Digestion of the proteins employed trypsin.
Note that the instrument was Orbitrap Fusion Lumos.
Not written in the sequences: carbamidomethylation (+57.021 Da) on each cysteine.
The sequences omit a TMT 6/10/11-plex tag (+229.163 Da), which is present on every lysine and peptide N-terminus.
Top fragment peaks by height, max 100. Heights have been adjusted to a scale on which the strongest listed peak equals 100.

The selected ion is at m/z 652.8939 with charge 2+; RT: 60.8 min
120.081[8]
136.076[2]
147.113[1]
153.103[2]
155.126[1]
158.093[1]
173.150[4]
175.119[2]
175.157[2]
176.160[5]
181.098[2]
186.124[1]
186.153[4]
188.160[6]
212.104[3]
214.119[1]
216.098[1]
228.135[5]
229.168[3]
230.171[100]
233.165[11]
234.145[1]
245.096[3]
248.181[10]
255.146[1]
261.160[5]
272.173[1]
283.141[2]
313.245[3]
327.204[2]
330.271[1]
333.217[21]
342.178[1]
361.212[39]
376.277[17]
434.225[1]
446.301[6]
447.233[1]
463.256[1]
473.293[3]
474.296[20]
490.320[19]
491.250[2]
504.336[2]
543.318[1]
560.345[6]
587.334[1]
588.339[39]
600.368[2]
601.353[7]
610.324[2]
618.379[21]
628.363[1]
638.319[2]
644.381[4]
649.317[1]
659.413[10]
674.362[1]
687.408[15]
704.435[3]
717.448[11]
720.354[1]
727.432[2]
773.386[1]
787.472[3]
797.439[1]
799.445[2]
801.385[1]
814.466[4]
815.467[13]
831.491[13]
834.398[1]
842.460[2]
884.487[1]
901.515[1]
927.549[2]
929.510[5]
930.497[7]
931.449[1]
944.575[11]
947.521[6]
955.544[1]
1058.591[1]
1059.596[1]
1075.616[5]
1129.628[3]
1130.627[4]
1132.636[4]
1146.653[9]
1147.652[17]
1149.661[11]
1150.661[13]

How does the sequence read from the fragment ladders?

The precursor has m/z 652.8939 and charge 2+, which gives a neutral mass of 1303.773 Da.

y-ion ladder, read starting at the C-terminus, from H2O plus a proton (19.018):
y1 376.277: +357.259 = K(+229.16)
y2 490.320: +114.043 = N
y3 618.379: +128.059 = Q
y4 717.448: +99.069 = V
y5 831.491: +114.043 = N
y6 944.575: +113.084 = L/I
The last y ion falls 360.21 short of MH+, which corresponds to M with the terminal +229.16

b ions, from the N-terminus, starting at a proton (1.007):
b1 361.212: +360.205 = M with the terminal +229.16
b2 474.296: +113.084 = L/I
b3 588.339: +114.043 = N
b4 687.408: +99.069 = V
b5 815.467: +128.059 = Q
b6 929.510: +114.043 = N
Subtracting water and the last b ion from MH+: 357.26 = K(+229.16)

The peptide matched here is MLNVQNK; its mass is calculated as 1303.769 Da. Caveat: nothing in these steps tells L from I.

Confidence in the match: 0.99
Peak annotations:
| m/z | ion |
|---|---|
| 230.171 | intact tag |
| 361.212 | b1 |
| 588.339 | b3 |
| 618.379 | y3 |
| 333.217 | a1 |
| 474.296 | b2 |
| 490.320 | y2 |
| 376.277 | y1 |
| 687.408 | b4 |
| 831.491 | y5 |
| 815.467 | b5 |
| 717.448 | y4 |
| 944.575 | y6 |
| 659.413 | a4 |
| 601.353 | y3-NH3 |
| 446.301 | a2 |
| 560.345 | a3 |
| 228.135 | internal LN |
| 929.510 | b6 |
| 644.381 | precursor-NH3²⁺ |
| 814.466 | y5-NH3 |
| 473.293 | y2-NH3 |
| 787.472 | a5 |
| 600.368 | y3-H2O |
| 927.549 | y6-NH3 |
| 327.204 | internal LNV |
| 901.515 | a6 |
| 214.119 | internal NV |
| 342.178 | internal NVQ |
| 186.124 | internal NV-CO |